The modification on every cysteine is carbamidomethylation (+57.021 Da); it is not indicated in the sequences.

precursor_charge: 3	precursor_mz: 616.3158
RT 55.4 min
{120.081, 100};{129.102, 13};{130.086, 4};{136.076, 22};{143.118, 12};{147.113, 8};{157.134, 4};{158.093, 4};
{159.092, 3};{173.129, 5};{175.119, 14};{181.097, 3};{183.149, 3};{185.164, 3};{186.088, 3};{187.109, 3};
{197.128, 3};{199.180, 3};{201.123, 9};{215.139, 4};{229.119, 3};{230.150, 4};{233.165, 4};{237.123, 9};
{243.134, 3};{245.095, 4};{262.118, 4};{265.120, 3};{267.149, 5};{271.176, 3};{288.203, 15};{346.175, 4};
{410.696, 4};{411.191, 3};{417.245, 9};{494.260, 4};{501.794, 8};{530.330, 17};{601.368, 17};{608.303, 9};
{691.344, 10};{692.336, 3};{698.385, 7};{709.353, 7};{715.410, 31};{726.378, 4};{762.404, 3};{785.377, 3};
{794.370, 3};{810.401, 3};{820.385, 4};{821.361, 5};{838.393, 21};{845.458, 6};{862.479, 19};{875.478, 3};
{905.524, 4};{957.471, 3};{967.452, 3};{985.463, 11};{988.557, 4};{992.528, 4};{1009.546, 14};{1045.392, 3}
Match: SK[Methyl]TYNTEFFNALELR
Match probability: 85%
Other candidates: n/a
Elemental formula: C84H127N21O26; Share of listed intensity explained: 76%; Cleavages seen: 12 of 14; Precursor neutral mass: 1845.926 Da; Residues whose order the peaks leave open: S1-K2, T3-Y4
Peak labels: {"120.081": "immonium F", "136.076": "immonium Y", "158.093": "y1-NH3", "175.119": "y1", "186.088": "internal-NA", "215.139": "internal-LE-CO", "230.150": "b2", "237.123": "internal-TY-CO", "243.134": "internal-LE", "262.118": "internal-FN", "265.120": "internal-TY", "271.176": "y2-NH3", "288.203": "y2", "346.175": "b6-H2O++", "410.696": "b7-H2O++", "411.191": "b7-NH3++", "417.245": "y3", "494.260": "b4", "530.330": "y4", "601.368": "y5", "608.303": "b5", "691.344": "b6-H2O", "698.385": "y6-NH3", "709.353": "b6", "715.410": "y6", "810.401": "a7", "820.385": "b7-H2O", "821.361": "b7-NH3", "838.393": "b7", "845.458": "y7-NH3", "862.479": "y7", "957.471": "a8", "967.452": "b8-H2O", "985.463": "b8", "992.528": "y8-NH3", "1009.546": "y8"}

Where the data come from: Experimental condition: organism: Metallosphaera javensis and Candidatus Micrarchaeota ARM-1; material: whole cells; treatment: co-culture with symbiont ARM-1. Cleavage enzyme: trypsin. Measured on Orbitrap Exploris 480 (HCD).